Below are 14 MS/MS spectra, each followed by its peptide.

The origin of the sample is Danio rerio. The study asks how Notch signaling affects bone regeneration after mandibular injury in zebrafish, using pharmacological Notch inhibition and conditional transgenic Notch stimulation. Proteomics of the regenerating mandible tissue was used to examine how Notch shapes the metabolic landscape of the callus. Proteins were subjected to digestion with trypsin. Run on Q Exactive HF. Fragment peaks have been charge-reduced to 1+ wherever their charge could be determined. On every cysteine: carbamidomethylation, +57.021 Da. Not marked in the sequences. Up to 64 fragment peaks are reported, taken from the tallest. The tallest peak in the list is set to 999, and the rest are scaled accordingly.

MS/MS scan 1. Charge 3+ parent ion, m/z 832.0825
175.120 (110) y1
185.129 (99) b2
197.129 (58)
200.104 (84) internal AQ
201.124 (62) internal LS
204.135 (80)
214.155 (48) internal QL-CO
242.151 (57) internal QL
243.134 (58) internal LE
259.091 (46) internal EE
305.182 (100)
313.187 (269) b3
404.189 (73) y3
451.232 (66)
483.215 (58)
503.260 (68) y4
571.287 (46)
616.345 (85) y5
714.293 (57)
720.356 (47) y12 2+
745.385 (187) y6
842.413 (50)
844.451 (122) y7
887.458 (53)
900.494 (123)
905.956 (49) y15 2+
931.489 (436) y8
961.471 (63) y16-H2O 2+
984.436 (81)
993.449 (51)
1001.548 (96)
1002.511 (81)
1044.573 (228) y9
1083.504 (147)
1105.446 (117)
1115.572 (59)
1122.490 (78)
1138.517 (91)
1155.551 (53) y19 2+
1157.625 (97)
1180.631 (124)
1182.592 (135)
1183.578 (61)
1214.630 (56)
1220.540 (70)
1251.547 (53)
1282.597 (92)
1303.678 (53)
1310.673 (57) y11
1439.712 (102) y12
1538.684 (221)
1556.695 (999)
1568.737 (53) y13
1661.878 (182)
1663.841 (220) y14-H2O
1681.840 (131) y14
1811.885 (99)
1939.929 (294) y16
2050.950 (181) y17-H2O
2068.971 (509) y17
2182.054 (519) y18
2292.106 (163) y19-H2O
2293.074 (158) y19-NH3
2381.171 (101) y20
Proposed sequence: IAQLEEELEEEHLSVELVNDR
Chance of being right: 99%
Precursor neutral mass: 2493.226 Da

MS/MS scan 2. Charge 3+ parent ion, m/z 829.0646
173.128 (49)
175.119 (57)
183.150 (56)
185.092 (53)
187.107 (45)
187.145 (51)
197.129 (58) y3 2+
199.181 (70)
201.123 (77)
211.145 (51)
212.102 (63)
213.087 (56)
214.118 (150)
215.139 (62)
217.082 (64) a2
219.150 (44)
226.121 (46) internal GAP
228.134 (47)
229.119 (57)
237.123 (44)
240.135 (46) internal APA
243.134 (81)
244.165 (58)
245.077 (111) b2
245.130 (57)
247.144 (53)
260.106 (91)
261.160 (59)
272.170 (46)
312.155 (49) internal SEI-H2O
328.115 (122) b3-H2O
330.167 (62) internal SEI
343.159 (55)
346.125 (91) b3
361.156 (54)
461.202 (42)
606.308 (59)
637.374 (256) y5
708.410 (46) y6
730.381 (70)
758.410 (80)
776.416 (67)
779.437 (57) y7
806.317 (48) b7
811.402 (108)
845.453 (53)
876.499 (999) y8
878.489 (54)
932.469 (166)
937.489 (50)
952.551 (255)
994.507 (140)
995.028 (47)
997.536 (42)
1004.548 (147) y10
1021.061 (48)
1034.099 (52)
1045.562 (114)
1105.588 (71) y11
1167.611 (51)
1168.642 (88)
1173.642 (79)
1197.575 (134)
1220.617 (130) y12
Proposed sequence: DETMSEISSVSVDTGAPAAPFFVK
Chance of being right: 90%
Precursor neutral mass: 2484.172 Da

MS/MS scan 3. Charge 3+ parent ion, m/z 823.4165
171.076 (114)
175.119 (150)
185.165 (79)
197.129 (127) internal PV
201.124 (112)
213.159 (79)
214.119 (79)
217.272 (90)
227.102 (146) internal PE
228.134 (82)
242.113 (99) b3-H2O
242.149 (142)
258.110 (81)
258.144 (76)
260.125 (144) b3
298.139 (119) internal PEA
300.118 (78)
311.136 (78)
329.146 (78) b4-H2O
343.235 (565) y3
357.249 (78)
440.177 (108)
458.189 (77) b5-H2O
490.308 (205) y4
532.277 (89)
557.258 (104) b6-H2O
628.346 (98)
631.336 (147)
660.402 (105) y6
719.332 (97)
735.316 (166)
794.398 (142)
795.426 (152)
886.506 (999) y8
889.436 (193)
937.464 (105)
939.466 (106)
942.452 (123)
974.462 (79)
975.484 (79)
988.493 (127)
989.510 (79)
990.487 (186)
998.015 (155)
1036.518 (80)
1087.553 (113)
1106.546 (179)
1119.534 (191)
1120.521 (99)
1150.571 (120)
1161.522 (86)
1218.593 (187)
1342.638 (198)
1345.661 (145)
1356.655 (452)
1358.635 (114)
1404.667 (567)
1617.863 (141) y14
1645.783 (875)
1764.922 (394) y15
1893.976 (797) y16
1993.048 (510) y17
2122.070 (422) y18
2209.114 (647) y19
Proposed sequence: TGTSEVEFTYRDPVPEAVFPVK
Chance of being right: 90%
Precursor neutral mass: 2467.228 Da

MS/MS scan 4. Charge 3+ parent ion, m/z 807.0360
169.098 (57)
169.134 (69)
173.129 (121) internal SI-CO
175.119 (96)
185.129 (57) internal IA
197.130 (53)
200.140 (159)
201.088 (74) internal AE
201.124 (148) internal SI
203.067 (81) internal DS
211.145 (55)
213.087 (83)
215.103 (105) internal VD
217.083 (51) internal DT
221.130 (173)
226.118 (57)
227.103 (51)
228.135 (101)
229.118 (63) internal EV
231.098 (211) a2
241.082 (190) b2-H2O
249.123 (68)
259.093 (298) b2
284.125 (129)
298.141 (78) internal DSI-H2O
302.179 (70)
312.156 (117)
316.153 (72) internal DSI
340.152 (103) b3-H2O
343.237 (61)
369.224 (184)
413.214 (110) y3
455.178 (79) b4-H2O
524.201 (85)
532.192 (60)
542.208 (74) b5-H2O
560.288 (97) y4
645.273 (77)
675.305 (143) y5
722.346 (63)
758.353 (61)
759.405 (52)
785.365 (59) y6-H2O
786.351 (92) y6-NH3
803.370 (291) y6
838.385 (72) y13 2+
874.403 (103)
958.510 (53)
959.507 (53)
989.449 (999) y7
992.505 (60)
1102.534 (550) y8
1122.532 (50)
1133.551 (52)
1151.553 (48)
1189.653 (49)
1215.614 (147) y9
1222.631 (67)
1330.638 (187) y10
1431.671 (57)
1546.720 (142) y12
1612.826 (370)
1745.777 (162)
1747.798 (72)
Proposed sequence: EEVDSIAEDTDLLWQDFHEK
Chance of being right: 99%
Precursor neutral mass: 2418.086 Da

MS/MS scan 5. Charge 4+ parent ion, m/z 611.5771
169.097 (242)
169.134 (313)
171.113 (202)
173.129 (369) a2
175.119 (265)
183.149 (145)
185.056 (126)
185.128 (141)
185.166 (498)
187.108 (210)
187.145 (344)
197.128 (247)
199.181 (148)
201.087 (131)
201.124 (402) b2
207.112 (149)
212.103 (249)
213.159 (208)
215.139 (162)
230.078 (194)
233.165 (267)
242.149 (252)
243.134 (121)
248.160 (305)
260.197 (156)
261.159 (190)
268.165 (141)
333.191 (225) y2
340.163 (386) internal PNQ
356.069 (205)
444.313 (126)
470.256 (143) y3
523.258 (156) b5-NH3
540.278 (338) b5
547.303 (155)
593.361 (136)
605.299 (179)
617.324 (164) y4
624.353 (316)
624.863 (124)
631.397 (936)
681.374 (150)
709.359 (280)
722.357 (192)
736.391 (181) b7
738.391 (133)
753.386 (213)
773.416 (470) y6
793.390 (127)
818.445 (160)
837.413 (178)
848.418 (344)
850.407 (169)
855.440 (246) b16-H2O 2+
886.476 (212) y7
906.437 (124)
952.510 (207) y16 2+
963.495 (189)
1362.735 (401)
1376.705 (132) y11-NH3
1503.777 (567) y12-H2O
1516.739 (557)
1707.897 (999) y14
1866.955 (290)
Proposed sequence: LSPNQPVSVQQLEHIGVFHWK
Chance of being right: 90%
Precursor neutral mass: 2442.279 Da

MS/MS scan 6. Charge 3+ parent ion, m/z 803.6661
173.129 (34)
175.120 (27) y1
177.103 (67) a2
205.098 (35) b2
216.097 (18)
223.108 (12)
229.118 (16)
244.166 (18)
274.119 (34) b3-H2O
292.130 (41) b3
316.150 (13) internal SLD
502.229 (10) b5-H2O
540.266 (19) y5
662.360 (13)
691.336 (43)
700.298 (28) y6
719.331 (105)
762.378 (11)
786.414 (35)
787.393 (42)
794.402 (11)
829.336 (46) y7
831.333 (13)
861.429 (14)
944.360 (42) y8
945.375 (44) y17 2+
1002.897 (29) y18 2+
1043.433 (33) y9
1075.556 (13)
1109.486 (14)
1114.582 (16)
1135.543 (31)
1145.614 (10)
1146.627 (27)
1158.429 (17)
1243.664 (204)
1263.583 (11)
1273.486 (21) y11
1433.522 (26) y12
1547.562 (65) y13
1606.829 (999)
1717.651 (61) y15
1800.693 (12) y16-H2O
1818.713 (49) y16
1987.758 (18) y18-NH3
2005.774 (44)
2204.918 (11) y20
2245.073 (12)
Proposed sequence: GFSLDATGLNCDDVDECGGNHR
Chance of being right: 99%
Precursor neutral mass: 2407.976 Da

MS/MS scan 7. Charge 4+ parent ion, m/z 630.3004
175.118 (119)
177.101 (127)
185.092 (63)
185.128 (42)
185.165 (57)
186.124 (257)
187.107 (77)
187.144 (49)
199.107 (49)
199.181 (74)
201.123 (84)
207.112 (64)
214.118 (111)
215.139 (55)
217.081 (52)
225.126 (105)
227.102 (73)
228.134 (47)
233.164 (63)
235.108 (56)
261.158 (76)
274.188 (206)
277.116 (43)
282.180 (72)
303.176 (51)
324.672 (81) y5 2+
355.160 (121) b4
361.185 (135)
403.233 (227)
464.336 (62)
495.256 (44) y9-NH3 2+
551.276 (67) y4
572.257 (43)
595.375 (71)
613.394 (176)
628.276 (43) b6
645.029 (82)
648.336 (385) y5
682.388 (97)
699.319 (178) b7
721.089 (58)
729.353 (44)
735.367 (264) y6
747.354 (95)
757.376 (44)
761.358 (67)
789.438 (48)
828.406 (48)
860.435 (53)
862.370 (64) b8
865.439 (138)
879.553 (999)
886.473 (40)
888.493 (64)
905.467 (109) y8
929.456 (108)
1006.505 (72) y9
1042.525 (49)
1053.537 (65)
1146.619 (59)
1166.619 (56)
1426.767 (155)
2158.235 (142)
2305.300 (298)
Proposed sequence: GPAECLAYFSVSETTGLSPEQFK
Chance of being right: 90%
Precursor neutral mass: 2517.172 Da

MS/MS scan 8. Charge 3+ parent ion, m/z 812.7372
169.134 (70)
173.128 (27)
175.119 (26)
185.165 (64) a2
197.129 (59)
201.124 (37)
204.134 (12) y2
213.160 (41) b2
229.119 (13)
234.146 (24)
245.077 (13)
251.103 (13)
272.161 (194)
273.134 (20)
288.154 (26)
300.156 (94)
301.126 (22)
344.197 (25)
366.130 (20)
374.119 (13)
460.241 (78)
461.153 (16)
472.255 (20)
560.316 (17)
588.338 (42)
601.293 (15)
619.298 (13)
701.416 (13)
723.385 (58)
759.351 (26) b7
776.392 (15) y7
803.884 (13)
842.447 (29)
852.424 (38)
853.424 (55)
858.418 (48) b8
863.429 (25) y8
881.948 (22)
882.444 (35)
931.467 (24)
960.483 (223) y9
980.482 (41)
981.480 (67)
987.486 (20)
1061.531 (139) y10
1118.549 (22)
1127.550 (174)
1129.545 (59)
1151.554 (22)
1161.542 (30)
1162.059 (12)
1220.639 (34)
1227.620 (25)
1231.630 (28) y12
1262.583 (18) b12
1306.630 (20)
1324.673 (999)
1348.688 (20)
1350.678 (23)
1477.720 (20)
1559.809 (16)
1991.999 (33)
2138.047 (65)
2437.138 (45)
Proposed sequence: VIESSENVVTM[Oxidation]GITPSAECIVGK
Chance of being right: 90%
Precursor neutral mass: 2435.190 Da

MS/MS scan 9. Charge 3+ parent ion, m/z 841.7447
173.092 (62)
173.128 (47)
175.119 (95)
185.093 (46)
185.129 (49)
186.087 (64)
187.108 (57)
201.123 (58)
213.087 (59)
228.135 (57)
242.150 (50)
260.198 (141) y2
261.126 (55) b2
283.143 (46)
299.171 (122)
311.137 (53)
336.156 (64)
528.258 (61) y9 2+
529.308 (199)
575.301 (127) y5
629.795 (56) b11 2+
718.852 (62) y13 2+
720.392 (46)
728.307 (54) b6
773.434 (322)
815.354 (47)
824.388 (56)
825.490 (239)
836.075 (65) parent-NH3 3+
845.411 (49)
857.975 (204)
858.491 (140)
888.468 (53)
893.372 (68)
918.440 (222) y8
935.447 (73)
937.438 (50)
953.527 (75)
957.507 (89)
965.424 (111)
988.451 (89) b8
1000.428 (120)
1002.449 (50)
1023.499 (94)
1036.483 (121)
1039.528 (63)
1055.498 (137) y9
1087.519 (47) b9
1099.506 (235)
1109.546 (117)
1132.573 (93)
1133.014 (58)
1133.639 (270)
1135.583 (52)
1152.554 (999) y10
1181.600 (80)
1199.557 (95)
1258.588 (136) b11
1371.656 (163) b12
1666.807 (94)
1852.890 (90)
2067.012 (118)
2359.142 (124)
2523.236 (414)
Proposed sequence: YPDSHQLFVGNLPHDIDEGELK
Chance of being right: 90%
Precursor neutral mass: 2522.212 Da

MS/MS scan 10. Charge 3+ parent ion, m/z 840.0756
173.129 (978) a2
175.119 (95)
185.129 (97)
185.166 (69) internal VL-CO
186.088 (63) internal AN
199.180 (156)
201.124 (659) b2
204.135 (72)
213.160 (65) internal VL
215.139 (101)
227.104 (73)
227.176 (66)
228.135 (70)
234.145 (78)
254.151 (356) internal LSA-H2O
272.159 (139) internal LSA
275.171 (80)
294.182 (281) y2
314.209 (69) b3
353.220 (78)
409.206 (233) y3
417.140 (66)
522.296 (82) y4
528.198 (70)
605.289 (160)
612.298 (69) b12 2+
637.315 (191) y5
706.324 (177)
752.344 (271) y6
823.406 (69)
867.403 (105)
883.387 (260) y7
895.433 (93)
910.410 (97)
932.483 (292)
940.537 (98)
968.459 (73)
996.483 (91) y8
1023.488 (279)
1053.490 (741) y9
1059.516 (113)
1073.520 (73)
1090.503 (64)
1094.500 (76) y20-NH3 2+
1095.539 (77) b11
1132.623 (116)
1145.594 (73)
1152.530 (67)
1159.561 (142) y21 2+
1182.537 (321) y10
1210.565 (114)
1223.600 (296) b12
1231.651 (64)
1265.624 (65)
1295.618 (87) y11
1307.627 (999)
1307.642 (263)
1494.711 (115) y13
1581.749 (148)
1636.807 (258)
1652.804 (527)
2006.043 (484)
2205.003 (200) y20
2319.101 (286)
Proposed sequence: TVLSANAEHTAQIEGLMDDIDFK
Chance of being right: 99%
Precursor neutral mass: 2517.205 Da

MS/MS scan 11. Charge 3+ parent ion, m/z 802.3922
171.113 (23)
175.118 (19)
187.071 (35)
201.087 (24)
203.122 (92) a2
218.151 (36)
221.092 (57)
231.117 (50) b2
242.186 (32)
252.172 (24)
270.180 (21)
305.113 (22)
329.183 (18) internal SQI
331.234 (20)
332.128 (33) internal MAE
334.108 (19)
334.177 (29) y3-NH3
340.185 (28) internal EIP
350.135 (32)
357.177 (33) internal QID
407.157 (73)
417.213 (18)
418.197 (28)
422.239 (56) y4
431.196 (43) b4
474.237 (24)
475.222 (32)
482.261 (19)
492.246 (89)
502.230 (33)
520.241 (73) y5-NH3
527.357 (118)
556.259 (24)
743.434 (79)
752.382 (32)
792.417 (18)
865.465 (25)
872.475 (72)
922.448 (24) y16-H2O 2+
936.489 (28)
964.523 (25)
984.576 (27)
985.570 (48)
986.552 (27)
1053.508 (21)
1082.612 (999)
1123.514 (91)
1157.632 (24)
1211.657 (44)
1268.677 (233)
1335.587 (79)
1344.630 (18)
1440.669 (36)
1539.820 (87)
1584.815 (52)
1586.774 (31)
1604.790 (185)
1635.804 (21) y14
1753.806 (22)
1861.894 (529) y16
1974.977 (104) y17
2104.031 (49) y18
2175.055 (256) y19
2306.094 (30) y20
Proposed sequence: VMAEIPEEQRLDESQIDAGFK
Chance of being right: 90%
Precursor neutral mass: 2404.155 Da

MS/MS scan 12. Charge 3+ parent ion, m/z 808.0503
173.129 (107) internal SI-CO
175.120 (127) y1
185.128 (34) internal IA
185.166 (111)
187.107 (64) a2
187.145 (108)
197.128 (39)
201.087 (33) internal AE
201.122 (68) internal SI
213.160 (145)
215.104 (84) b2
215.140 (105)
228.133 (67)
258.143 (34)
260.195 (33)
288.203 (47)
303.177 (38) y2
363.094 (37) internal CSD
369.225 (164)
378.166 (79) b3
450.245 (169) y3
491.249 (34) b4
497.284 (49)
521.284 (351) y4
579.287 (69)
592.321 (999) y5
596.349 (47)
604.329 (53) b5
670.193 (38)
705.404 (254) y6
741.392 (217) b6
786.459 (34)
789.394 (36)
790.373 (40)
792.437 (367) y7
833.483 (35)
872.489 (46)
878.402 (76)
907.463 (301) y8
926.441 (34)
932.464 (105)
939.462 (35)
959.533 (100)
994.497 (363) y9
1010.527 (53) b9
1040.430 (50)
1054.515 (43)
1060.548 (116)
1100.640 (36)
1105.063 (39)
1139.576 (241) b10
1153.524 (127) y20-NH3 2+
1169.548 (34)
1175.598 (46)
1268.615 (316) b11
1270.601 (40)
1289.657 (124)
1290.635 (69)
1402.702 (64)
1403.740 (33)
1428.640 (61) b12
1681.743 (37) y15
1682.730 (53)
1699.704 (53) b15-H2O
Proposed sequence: VDYLLHPTAEECSDSIAAFQR
Chance of being right: 99%
Precursor neutral mass: 2421.129 Da

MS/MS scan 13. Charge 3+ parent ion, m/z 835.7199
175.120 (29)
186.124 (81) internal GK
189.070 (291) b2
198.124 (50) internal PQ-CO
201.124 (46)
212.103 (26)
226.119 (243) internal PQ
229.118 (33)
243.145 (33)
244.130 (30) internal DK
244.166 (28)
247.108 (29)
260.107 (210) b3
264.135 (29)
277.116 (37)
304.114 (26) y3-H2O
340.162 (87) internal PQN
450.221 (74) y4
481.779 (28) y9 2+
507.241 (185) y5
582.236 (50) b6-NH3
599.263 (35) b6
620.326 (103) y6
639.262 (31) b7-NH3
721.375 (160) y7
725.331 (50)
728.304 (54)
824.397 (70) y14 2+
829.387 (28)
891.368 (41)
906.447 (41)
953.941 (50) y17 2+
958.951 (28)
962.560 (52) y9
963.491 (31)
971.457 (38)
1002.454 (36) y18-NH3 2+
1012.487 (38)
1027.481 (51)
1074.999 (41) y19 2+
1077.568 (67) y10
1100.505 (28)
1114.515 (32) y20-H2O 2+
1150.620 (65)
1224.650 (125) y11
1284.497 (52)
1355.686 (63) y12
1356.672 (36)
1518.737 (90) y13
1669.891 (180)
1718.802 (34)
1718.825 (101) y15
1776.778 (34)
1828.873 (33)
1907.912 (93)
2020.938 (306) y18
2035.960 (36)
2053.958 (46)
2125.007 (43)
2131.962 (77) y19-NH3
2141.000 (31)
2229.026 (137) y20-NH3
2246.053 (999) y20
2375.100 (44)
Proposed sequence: MGAPQNGMAEYMFDKLTLGKESS
Chance of being right: 99%
Precursor neutral mass: 2504.138 Da

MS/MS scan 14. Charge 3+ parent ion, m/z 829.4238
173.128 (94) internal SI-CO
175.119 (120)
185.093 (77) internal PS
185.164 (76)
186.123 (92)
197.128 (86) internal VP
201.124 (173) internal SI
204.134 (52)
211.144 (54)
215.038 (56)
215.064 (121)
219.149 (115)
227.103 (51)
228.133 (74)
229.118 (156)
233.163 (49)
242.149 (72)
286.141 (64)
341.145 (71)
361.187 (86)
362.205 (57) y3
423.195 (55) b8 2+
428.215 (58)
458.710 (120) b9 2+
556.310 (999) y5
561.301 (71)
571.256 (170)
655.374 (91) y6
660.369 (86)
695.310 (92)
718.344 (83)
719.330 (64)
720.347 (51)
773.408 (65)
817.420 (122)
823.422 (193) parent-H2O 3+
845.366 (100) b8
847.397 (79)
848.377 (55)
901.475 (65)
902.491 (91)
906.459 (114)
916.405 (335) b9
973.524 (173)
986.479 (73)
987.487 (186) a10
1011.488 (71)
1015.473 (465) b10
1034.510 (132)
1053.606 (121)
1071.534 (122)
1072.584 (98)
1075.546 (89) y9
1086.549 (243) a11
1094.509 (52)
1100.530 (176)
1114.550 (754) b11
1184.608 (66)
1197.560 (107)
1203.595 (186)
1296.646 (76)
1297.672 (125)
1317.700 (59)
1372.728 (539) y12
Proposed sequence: VRDSSGNEAVVPSICFIVPPTNK
Chance of being right: 90%
Precursor neutral mass: 2485.250 Da